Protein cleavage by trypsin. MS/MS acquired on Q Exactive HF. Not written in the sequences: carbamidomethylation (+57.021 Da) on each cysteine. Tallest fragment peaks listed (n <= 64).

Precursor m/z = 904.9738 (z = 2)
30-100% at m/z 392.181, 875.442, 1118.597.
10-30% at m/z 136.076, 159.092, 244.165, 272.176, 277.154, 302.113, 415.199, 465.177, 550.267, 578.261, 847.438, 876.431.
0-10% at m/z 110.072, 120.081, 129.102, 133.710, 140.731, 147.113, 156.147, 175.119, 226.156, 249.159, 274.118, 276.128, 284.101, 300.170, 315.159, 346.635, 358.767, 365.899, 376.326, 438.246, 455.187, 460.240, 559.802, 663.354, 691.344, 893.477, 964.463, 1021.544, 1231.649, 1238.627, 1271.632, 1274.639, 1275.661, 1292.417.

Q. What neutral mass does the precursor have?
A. 1807.933 Da, which is the difference m/z − 1.00728 multiplied by 2.

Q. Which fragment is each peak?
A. 147.113 y1+; 244.165 y2+; 438.246 y4+; 893.477 y8+; 1021.544 y9+; 1118.597 y10+; 559.802 y10++; 277.154 b2+; 392.181 b3+; 578.261 b4+; 691.344 b5+; 129.102 y1-H2O+; 226.156 y2-H2O+; 249.159 a2+; 550.267 a4+; 663.354 a5+; 272.176 WI-CO internal; 274.118 DW-CO internal; 300.170 WI internal; 302.113 DW internal; 415.199 DWI internal; 455.187 PQND internal; 465.177 YDW internal; 110.072 Imm-H; 136.076 Imm-Y; 159.092 Imm-W

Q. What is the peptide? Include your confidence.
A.
1. LYDWIPQNDLLGHPK (prob. 0.99)